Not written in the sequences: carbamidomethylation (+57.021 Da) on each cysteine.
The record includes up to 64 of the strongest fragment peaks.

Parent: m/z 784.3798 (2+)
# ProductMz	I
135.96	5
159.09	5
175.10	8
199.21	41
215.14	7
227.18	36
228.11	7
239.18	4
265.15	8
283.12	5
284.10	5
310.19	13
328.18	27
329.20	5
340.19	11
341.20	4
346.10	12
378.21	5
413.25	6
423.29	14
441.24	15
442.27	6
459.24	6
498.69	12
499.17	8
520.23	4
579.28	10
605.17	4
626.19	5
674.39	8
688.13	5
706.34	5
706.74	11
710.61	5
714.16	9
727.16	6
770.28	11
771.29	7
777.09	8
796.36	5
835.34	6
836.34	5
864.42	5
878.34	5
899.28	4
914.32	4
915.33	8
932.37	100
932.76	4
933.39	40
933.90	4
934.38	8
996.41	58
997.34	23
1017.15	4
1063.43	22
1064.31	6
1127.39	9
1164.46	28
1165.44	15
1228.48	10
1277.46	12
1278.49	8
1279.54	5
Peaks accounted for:
175.10: y1 +R
770.28: y6
899.28: y7 +E
996.41: y8 +P
498.69: y8^2+
1127.39: y9 +M
1228.48: y10 +T
227.18: b2 +LI
340.19: b3 +L
441.24: b4 +T
520.23: y4-18
423.29: b4-18
199.21: a2
413.25: a4
442.27: b4 isotope
771.29: y6 isotope
997.34: y8 isotope
Candidate peptides:
* LILTMPETMSM[+15.9949]ER (65%)
* LILTMPETM[+15.9949]SMER (35%)
Organism: Trichodesmium erythraeum

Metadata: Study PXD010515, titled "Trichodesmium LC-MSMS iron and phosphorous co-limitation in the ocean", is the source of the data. The biological material was derived from Trichodesmium erythraeum IMS101. Experimental condition: strain: IMS101. The peptides come from proteins digested with trypsin. Instrument for these spectra: Orbitrap Fusion. Fragment masses are of low resolution, good to about 0.5 m/z.